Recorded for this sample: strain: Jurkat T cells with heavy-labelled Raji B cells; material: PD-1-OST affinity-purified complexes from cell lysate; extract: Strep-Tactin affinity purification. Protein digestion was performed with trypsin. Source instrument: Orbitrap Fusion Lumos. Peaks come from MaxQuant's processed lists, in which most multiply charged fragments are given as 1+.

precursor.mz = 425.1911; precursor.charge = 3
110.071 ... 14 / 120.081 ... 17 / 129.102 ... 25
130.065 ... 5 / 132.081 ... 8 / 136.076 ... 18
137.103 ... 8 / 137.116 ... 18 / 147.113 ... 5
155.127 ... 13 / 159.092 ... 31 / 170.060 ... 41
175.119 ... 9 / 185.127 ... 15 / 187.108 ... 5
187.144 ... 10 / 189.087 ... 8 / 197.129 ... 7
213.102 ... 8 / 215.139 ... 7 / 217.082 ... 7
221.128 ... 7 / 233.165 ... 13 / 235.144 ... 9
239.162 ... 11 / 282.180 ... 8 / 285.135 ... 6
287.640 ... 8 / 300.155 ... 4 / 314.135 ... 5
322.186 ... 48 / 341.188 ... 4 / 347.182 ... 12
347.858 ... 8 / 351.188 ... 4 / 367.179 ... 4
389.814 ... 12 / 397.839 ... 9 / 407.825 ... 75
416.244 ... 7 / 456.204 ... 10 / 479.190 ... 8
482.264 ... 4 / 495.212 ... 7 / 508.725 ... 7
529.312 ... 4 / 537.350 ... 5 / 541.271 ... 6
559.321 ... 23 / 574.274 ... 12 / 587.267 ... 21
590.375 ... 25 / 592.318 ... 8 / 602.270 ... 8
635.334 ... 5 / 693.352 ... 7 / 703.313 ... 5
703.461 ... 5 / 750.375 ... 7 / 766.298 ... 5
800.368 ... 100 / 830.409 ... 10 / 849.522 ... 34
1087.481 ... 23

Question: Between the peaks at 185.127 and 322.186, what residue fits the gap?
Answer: Gap: 137.059 | Match: histidine (H) | Residue mass: 137.059

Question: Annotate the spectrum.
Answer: 110.071 = imm H, 159.092 = imm W, 185.127 = y1+, 287.640 = y4++, 314.135 = SEP internal, 322.186 = y2+, 456.204 = y7-H2O++, 479.190 = PEHD internal, 508.725 = y8++, 574.274 = y4+, 703.313 = y5+, 800.368 = y6+, 1087.481 = y9+

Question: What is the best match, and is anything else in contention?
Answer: WASEPEHDHR(+10)
Confidence: 99%

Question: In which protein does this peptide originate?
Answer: Cytochrome c1, heme protein, mitochondrial (CYC1, P08574), residues 276 to 285.

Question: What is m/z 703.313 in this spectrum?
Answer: The identity of the m/z 703.313 peak is y5+: the last 5 residues (EHDHR), charge 1+.

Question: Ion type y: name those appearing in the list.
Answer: y1, y2, y4, y5, y6, y8 and y9.